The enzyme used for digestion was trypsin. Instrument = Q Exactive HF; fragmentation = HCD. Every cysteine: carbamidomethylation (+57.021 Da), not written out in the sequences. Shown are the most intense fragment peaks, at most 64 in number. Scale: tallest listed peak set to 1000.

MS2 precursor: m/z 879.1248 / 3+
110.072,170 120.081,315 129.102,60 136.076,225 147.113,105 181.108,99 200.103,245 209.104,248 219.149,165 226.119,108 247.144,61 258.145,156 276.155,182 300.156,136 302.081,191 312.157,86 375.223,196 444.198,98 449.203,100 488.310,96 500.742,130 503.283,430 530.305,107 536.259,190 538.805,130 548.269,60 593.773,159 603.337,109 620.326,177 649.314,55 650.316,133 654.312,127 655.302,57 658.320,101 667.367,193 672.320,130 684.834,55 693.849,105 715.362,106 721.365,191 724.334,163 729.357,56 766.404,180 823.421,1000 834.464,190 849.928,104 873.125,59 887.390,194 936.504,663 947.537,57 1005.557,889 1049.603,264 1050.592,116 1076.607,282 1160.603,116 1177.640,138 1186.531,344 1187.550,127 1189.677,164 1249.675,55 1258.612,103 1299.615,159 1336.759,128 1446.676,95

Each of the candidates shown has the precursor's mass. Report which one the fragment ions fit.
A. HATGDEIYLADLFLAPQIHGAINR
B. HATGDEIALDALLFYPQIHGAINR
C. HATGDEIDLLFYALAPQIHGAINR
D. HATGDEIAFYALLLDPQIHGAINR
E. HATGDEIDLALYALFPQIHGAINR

A, HATGDEIYLADLFLAPQIHGAINR. Totals of matched b and y ions: 20 for A, 7 for B, 11 for C, 7 for D and 10 for E.

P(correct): 99%
Marked peaks:
- 1005.557: y(9)
- 503.283: y(9)++
- 1186.531: b(11)
- 120.081: imm(F)
- 1076.607: y(10)
- 209.104: b(2)
- 136.076: imm(Y)
- 887.390: b(8)
- 667.367: y(6)
- 536.259: b(10)++
- 110.072: imm(H)
- 1189.677: y(11)
- 724.334: b(7)
- 593.773: b(11)++
- 1299.615: b(12)
- 300.156: int LAD
- 650.316: b(12)++
- 500.742: b(9)++
- 538.805: y(10)++
- 1336.759: y(12)
- 226.119: int PQ
- 530.305: y(5)
- 181.108: a(2)
- 444.198: b(8)++
- 1446.676: b(13)
- 873.125: precursor-H2O+++
- 947.537: y(17)-H2O++
- 1249.675: y(23)++